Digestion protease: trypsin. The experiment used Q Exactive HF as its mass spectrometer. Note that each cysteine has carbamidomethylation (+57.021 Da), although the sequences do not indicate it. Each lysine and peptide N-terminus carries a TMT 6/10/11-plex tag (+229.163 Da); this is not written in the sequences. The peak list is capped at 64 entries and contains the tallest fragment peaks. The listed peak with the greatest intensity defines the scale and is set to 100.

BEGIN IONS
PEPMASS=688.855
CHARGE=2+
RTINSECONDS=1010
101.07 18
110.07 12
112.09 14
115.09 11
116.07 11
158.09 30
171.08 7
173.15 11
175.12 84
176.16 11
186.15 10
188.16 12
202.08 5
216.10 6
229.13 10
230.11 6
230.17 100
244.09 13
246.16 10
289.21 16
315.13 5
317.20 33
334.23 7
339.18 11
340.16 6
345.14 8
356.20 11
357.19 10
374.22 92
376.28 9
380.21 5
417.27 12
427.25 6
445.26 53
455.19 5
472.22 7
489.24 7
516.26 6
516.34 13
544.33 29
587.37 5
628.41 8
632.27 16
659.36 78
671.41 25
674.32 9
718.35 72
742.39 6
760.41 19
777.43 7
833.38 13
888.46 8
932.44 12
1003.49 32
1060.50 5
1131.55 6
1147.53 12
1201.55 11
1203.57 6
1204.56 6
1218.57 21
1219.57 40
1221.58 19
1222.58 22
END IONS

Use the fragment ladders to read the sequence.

The precursor's neutral mass is 1375.695 Da, given m/z 688.855 and charge 2+.

The y ions, taken from the C-terminus, build up from water plus a proton (19.018):
y1 175.12: +156.10 = R
y2 246.16: +71.04 = A
y3 374.22: +128.06 = Q
y4 489.24: +115.02 = D
y6 718.35: +229.11 = a gap that may be Q + T (this step gives no order)
y7 833.38: +115.03 = D
y8 932.44: +99.06 = V
y9 1060.50: +128.06 = Q
Subtract the last y ion from the whole peptide (MH+): 316.20 = S with the terminal +229.16

For the b series, read from the N-terminus and start from a proton (1.007):
b1 317.20: +316.19 = S with the terminal +229.16
b2 445.26: +128.06 = Q
b3 544.33: +99.07 = V
b4 659.36: +115.03 = D
b5 760.41: +101.05 = T
b6 888.46: +128.05 = Q
b7 1003.49: +115.03 = D
b8 1131.55: +128.06 = Q
Final b -> MH+ less water: 227.14 = a gap that may be A + R, or L/I + N, or Q + V (this step gives no order)

The assignment is SQVDTQDQAR, and calculation gives its mass as 1375.689 Da.

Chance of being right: 99%
Annotated peaks:
immonium Q: 101.07
immonium R-NH3: 112.09
y1-NH3+: 158.09
y1+: 175.12
int(QD-CO): 216.10
y2-NH3+: 229.13
int(TQ): 230.11
intact tag: 230.17
int(QD): 244.09
y2+: 246.16
a1+: 289.21
int(DQA): 315.13
b1+: 317.20
int(DTQ): 345.14
y3-H2O+: 356.20
y3-NH3+: 357.19
y3+: 374.22
a2+: 417.27
b2-H2O+: 427.25
b2+: 445.26
y4-NH3+: 472.22
y4+: 489.24
a3+: 516.34
b3+: 544.33
b4+: 659.36
y6+: 718.35
b5-H2O+: 742.39
b5+: 760.41
y7+: 833.38
b6+: 888.46
y8+: 932.44
b7+: 1003.49
y9+: 1060.50
b8+: 1131.55